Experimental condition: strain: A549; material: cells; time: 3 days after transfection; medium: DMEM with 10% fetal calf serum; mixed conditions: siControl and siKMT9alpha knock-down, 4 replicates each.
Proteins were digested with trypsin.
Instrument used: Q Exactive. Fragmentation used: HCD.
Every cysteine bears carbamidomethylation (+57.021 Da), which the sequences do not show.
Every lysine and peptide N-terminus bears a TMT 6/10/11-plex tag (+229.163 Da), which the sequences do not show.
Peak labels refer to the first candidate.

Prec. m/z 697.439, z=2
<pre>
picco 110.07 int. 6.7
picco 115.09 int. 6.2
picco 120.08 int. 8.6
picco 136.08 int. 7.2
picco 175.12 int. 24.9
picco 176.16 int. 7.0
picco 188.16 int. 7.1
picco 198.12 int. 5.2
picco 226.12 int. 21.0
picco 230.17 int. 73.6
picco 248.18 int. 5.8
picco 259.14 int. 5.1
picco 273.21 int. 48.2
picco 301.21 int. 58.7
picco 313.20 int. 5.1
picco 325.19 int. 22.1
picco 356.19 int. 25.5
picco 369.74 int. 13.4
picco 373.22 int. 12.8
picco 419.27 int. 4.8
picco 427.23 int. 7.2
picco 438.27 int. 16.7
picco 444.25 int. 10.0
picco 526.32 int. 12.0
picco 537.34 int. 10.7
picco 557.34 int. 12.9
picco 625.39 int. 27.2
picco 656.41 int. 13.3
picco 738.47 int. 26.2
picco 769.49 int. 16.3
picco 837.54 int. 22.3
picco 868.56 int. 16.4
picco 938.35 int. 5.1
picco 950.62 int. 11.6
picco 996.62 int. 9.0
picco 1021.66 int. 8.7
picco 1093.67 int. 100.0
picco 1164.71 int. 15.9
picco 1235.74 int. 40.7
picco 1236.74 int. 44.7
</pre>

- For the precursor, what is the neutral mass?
  The calculation (m/z − 1.00728) × 2 returns 1392.863 Da.

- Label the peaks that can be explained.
  y10 1093.67 | intact tag 230.17 | b1 301.21 | a1 273.21 | b4 625.39 | b5 738.47 | y3-NH3 356.19 | y1 175.12 | b6 837.54 | internal PQV 325.19 | internal PQ 226.12 | internal PQVL 438.27 | y8 868.56 | y7 769.49 | y6 656.41 | y5 557.34 | y3 373.22 | b3 526.32 | b7 950.62 | internal PQVLV 537.34 | y4 444.25 | y9 996.62 | b8 1021.66 | y4-NH3 427.23 | internal PQ-CO 198.12 | y2-NH3 259.14

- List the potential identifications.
  APQVLVLAPTR
Confidence: firm
Runners-up: none

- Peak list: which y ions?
  y1, y3, y4, y5, y6, y7, y8, y9 and y10.

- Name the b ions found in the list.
  b1, b3, b4, b5, b6, b7 and b8.